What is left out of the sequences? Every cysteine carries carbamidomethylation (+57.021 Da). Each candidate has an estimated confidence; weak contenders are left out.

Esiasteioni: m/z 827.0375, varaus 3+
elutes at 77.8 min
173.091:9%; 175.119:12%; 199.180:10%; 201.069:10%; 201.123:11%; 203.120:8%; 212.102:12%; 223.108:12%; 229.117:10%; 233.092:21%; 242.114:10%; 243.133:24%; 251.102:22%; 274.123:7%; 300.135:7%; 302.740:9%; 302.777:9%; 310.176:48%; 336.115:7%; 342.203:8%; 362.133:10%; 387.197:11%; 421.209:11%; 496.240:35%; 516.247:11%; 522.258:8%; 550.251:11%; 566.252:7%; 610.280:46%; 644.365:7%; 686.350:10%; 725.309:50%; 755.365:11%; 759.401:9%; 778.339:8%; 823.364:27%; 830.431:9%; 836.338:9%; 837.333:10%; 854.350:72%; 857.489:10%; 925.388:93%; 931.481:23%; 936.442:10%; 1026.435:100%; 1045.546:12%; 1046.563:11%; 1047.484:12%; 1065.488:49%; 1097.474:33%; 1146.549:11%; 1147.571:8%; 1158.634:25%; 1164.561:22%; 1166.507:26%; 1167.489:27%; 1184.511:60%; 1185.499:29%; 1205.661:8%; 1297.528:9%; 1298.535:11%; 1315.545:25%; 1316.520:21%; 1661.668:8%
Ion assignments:
ion	m/z
y2	310.176
y4	496.240
y5	610.280
y6	725.309
y7	854.350
y8	925.388
y9	1026.435
y10	1097.474
y11	1184.511
y12	1315.545
b2	251.102
b5	550.251
b7	823.364
b8	936.442
b9	1065.488
b10	1164.561
y3-H2O	421.209
y7-H2O	836.338
y7-NH3	837.333
y11-NH3	1167.489
y12-H2O	1297.528
b2-H2O	233.092
b3-H2O	362.133
b9-H2O	1047.484
b10-H2O	1146.549
a2	223.108
a5	522.258
int(AT)	173.091
int(EV-CO)	201.123
int(EV)	229.117
int(LE)	243.133
int(LC)	274.123
int(LEV)	342.203
int(CLLE)	516.247
y12-H2O M+1	1298.535
Hits:
  YSEGLCLLEVMSATAEDNGEYK (almost certain)
PTMs: only the fixed ones | Elemental formula: C105H163N25O40S2 | Matched intensity: 73% | Protein: Stretchin-Mlck, isoform R (Strn-Mlck, A1ZA73) | Position in protein: 1295-1316 | Precursor neutral mass: 2478.091 Da | Order not shown by the fragments: Y1-S2, E3-L5, C6-L7, G19-E20, Y21-K22

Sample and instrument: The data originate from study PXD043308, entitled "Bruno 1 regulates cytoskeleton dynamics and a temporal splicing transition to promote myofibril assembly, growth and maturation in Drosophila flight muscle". Organism(s): Drosophila melanogaster. Recorded for this sample: material: flight muscle. Protease for the digest: trypsin. Spectra were recorded on Q Exactive HF using HCD fragmentation.